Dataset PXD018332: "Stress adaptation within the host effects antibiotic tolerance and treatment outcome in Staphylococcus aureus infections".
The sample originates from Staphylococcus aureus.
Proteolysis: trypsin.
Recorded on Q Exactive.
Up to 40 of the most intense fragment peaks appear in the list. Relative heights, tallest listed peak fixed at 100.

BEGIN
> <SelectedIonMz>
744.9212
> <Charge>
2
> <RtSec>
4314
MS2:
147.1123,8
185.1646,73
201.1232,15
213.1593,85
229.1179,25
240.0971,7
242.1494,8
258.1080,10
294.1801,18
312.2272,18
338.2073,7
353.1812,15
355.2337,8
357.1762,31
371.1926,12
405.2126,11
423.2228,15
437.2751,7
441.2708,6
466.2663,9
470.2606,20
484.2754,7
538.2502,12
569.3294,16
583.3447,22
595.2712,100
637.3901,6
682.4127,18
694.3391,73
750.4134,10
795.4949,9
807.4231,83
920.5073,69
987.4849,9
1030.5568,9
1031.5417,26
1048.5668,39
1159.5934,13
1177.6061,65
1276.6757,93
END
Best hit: LVVEQLLVGDEFK (confidence 99%)
Mods: none
Elemental formula: C69H113N15O21
Share of listed intensity explained: 94%
Bonds covered: 11 of 12
Protein match: Probable inorganic carbon transporter subunit DabA (dabA, Q99WE9)
Position in protein: 278-290
Species: Staphylococcus aureus
Measured neutral mass: 1487.828 Da
Residues whose order the peaks leave open: L1-V2
Explained peaks:
| m/z | ion |
|---|---|
| 595.27 | y5 |
| 1276.68 | y11 |
| 213.16 | b2 |
| 807.42 | y7 |
| 185.16 | a2 |
| 694.34 | y6 |
| 920.51 | y8 |
| 1177.61 | y10 |
| 1048.57 | y9 |
| 357.18 | internal-VEQ |
| 1031.54 | y9-NH3 |
| 229.12 | internal-VE |
| 470.26 | internal-VEQL |
| 682.41 | b6 |
| 294.18 | y2 |
| 312.23 | b3 |
| 569.33 | b5 |
| 201.12 | internal-VE-CO |
| 423.22 | y3 |
| 353.18 | internal-EQL-H2O |
| 1159.59 | y10-H2O |
| 538.25 | y4 |
| 371.19 | internal-EQL |
| 405.21 | y3-H2O |
| 258.11 | internal-EQ |
| 1030.56 | y9-H2O |
| 795.49 | b7 |
| 355.23 | internal-QLL |
| 147.11 | y1 |
| 242.15 | internal-QL |
| 240.10 | internal-EQ-H2O |
| 484.28 | internal-EQLL |
| 441.27 | b4 |